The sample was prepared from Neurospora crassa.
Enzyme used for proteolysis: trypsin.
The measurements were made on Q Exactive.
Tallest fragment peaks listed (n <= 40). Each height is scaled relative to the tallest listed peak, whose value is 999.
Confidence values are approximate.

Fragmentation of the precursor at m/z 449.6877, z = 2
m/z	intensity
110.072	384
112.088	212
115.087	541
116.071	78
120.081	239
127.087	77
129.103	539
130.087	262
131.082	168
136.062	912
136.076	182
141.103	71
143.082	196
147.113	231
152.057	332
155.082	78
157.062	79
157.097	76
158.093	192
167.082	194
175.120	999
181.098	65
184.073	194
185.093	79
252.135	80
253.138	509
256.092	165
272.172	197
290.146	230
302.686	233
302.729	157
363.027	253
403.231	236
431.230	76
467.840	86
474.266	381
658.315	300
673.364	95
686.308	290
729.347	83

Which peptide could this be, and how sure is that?
- AAS(+79.97)DALDR (99%)

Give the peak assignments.
ion	m/z
y1	175.120
y2	290.146
y3	403.231
y4	474.266
b2	143.082
y1-17	158.093
y6-98	658.315
y7-98	729.347
a2	115.087
imm. R-17	112.088

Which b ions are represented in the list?
b2.

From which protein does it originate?
Bacteriophage T5 Orf172 DNA-binding domain-containing protein (NCU01211, Q1K834), residues 257 to 264.

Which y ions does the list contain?
y1, y2, y3 and y4.